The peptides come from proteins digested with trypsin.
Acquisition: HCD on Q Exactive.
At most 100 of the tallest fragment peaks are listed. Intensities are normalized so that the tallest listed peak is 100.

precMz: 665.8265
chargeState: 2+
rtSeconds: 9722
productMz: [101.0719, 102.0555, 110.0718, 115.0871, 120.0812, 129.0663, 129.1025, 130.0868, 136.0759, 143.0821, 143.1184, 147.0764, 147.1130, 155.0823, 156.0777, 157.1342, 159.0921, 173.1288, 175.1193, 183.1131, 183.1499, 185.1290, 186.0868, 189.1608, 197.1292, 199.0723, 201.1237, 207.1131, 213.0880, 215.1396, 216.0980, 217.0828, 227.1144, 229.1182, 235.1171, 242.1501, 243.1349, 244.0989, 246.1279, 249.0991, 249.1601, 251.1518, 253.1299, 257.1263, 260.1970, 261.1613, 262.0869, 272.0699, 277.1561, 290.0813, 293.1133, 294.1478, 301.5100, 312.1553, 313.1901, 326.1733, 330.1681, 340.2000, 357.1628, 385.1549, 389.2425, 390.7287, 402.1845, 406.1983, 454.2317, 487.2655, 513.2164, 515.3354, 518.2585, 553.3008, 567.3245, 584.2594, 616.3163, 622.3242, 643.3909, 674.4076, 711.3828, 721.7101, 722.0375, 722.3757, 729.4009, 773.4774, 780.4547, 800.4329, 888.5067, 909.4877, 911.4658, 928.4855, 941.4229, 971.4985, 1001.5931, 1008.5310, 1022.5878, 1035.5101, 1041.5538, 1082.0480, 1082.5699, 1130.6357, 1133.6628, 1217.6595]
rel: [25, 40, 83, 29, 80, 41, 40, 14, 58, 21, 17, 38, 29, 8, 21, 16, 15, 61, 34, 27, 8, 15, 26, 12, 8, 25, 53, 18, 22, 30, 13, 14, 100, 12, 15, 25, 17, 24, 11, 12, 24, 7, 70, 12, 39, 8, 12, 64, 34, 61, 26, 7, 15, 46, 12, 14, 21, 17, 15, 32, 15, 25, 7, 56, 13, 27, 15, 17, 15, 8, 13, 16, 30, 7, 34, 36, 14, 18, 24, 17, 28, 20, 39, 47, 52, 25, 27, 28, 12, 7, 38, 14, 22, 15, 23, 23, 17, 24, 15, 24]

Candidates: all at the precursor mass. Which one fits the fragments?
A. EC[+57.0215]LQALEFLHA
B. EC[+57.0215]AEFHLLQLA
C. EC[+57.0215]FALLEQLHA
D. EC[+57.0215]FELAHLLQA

EC[+57.0215]LQALEFLHA, labeled A.

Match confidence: confident, 99%
Identified fragments: 227.11 y2 +HA, 340.20 y3 +L, 487.27 y4 +F, 616.32 y5 +E, 729.40 y6 +L, 800.43 y7 +A, 928.49 y8 +Q, 1041.55 y9 +L, 290.08 b2 +EC[+57.0215], 711.38 y6-H2O, 911.47 y8-NH3, 272.07 b2-H2O, 385.15 b3-H2O, 513.22 b4-H2O, 584.26 b5-H2O, 102.06 a1, 262.09 a2, 313.19 internal-LQA, 402.18 internal-C[+57.0215]LQ, 101.07 Q immonium, 110.07 H immonium, 120.08 F immonium